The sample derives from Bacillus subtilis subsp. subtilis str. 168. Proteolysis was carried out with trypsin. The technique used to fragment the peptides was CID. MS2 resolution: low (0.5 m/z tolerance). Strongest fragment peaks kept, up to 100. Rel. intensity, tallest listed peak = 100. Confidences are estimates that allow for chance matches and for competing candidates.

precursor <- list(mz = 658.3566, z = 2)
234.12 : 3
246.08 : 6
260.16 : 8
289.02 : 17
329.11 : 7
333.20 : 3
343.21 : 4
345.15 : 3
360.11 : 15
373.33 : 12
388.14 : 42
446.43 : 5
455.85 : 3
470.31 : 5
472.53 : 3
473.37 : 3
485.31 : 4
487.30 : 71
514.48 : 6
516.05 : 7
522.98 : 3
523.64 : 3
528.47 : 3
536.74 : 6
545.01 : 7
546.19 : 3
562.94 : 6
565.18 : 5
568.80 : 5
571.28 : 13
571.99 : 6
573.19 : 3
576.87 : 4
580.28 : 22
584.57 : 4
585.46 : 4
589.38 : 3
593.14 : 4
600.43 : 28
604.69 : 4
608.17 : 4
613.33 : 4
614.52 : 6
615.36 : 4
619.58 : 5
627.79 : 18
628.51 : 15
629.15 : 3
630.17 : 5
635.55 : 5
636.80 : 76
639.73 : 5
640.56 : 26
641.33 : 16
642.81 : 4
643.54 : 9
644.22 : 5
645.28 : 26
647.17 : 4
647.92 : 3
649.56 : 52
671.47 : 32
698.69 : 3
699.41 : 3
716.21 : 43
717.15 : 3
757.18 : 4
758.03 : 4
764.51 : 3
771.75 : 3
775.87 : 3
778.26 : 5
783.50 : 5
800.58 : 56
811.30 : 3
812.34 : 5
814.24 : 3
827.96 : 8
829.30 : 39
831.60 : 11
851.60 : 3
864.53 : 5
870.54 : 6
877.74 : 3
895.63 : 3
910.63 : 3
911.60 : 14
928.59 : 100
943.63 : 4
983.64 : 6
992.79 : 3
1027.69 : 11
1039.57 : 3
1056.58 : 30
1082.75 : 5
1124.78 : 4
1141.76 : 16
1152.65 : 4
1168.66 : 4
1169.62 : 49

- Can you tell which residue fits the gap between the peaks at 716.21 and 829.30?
  Subtraction gives 113.09, which matches the residue mass of leucine or isoleucine (L/I) (113.08).

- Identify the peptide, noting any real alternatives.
  - [Carbamyl]-MNVQEALNLLK | 90%

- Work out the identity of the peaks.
  260.16	y2
289.02	b2
360.11	a3
373.33	y3
388.14	b3
470.31	y4-NH3
487.30	y4
571.28	y10++
600.43	y5
645.28	b5
649.56	p-H2O++
671.47	y6
716.21	b6
717.15	b6 isotope
783.50	y7-NH3
800.58	y7
811.30	b7-H2O
812.34	b7-NH3
829.30	b7
910.63	y8-H2O
911.60	y8-NH3
928.59	y8
1027.69	y9
1039.57	b9-NH3
1056.58	b9
1141.76	y10
1152.65	b10-NH3
1169.62	b10

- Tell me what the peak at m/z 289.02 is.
  m/z 289.02 is identified as b2, representing the first 2 residues (MN), charge 1+.

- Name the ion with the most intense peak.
  The ion y8 accounts for m/z 928.59: the last 8 residues (QEALNLLK), charge 1+.

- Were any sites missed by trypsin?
  No missed sites.

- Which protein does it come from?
  Zinc-specific metallo-regulatory protein (zur, P54479), residues 1 to 11.